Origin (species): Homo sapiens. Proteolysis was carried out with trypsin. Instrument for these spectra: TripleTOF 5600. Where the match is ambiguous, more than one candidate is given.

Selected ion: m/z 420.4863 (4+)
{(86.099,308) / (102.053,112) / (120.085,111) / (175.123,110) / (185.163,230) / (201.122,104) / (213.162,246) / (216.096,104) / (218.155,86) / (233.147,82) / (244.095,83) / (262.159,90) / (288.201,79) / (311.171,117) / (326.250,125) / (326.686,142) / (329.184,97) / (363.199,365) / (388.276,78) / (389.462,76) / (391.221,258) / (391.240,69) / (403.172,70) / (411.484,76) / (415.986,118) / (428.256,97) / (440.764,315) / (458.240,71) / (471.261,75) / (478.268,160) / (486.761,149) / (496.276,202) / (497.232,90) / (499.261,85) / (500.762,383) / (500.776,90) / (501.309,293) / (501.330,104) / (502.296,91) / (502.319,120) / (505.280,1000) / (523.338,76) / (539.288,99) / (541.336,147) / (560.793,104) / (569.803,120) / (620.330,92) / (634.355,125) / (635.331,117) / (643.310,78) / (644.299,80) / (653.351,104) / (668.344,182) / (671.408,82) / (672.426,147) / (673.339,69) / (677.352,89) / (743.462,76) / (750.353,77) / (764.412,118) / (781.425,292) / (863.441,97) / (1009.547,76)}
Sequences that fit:
* LVINTEEVFRPYAK (confidence 0.99)
Modified residues: none
Precursor mass error: +4.2 ppm
Intensity explained: 54%
Taxon: Homo sapiens
Peak labels:
218.16 → y2
478.27 → y4
634.36 → y5
781.43 → y6
391.22 → y6²⁺
440.76 → y7²⁺
1009.55 → y8
505.28 → y8²⁺
569.80 → y9²⁺
620.33 → y10²⁺
677.35 → y11²⁺
213.16 → b2
326.25 → b3
541.34 → b5
201.12 → y2-NH3
764.41 → y6-NH3
496.28 → y8-H2O²⁺
560.79 → y9-H2O²⁺
668.34 → y11-H2O²⁺
653.35 → b6-NH3
185.16 → a2
415.99 → prec-H2O⁴⁺
311.17 → int INT-H2O
329.18 → int INT
428.26 → int VINT
86.10 → imm. L/I